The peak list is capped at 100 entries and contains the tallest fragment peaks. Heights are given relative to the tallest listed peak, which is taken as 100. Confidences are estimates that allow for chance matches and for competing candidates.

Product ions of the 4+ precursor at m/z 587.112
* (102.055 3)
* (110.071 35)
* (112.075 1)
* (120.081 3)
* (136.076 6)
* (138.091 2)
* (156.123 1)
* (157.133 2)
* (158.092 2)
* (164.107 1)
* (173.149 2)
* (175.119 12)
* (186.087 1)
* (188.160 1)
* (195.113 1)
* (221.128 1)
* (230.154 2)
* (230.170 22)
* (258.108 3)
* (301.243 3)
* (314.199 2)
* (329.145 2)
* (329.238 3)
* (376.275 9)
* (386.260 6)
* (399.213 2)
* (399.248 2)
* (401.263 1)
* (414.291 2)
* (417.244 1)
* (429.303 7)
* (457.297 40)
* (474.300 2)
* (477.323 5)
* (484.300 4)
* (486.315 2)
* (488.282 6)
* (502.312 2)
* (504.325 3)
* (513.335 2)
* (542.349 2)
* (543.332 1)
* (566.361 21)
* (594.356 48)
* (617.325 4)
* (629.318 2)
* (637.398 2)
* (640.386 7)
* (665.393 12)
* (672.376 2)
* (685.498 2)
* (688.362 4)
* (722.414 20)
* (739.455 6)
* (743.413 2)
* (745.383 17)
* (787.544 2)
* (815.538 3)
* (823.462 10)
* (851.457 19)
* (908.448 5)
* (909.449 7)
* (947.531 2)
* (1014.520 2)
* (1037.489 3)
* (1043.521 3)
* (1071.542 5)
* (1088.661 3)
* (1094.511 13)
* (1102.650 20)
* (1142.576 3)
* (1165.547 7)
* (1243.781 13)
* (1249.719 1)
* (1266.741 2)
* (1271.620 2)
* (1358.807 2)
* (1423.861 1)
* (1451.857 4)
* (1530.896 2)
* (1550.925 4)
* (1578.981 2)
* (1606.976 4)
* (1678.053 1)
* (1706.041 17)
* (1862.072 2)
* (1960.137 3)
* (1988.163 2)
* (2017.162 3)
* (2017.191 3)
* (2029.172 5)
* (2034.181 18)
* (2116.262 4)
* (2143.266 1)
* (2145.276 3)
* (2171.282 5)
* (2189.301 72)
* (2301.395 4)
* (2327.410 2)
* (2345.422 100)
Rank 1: (+229.16)-VK(+229.16)ETADFK(+229.16)VYTK(+229.16)
Confidence in the match: highly likely
Elemental formula: C98[13C]16H185N19[15N]4O28 | Monoisotopic mass: 2344.4178 Da | Bonds covered: 9 of 11 | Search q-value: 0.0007 | Source protein: Filamin-A (FLNA, P21333) | Position in protein: 497-508 | Organism: Homo sapiens | Order not fixed by the main ion series: K2-E3, T4-A5
Peaks accounted for: 2345.422: parent, 230.170: tag ion, 1102.650: b6, 1706.041: b9, 1243.781: y6, 376.275: y1, 640.386: y3, 136.076: imm. Y, 739.455: y4, 477.323: y2, 1606.976: b8, 329.238: b1, 815.538: b3, 301.243: a1, 102.055: imm. E, 120.081: imm. F, 2017.191: y11, 1530.896: y9, 787.544: a3, 1578.981: a8, 1358.807: y7, 1249.719: b7, 1678.053: a9

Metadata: Sampled organism(s): Homo sapiens. Experimental condition: material: esophageal biopsy; multiplexed: Barrett's esophagus, paired adjacent normal and non-Barrett's control biopsies. Enzymatic digestion was performed using trypsin. Spectra were acquired on Q Exactive HF-X. Multiply charged fragments may be listed at their singly charged m/z, since the data were charge-deconvoluted.